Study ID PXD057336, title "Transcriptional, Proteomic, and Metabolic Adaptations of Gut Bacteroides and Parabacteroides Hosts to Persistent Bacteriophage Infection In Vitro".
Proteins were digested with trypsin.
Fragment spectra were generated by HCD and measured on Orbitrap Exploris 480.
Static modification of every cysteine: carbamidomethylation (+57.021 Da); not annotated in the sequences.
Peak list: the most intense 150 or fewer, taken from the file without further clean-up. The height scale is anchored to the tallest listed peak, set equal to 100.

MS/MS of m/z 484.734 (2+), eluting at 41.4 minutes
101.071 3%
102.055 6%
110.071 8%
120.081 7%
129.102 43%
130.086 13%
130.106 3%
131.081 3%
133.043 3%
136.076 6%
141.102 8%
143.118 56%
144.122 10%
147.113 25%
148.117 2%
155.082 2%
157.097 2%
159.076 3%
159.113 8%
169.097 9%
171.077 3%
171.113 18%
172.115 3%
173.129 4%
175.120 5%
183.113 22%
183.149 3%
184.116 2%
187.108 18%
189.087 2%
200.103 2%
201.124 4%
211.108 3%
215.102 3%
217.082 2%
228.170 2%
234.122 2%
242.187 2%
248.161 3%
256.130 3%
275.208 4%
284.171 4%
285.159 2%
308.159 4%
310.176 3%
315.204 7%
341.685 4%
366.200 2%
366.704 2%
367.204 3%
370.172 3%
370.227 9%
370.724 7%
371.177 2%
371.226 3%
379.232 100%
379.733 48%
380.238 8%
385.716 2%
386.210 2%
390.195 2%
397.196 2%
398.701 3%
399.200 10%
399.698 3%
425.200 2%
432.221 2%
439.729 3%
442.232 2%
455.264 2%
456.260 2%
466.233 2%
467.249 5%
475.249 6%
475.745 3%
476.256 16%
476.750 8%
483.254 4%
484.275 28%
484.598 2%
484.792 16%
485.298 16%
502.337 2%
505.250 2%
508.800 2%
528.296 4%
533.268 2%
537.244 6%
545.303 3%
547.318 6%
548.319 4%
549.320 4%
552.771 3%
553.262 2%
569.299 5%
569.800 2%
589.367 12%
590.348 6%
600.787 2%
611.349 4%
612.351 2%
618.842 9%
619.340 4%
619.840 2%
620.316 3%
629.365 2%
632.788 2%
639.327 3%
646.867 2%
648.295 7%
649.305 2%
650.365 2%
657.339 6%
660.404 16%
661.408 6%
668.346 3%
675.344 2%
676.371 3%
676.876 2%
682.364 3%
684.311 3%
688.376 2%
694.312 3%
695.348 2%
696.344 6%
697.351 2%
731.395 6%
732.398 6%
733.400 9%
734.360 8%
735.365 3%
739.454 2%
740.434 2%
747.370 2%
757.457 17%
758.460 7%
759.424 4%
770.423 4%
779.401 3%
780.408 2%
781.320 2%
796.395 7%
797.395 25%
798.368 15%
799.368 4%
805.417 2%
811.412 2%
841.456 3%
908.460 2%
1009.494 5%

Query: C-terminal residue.
Arginine, written R.

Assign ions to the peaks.
ion	m/z
y1 +R	175.120
y4 +TM(+15.99)N	537.244
y5 +F	684.311
y6 +N	798.368
b2 +AV	171.113
b3 +N	285.159
b4 +F	432.221
b5 +T	533.268
y5-64	620.316
y6-64	734.360
y6-17	781.320
a2	143.118
immonium F	120.081
a2 iso1	144.122
b2 iso1	172.115
y6-64 iso1	735.365
y6 iso1	799.368

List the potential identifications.
AVNFTM(+15.99)NR (confident)
Apparently also in the isolation window: QAIEMLHK (2+), giving y1 147.113, b2 200.103, y2 284.171, b4 442.232, y4 528.296, y5 657.339, y6 770.423, y7 841.456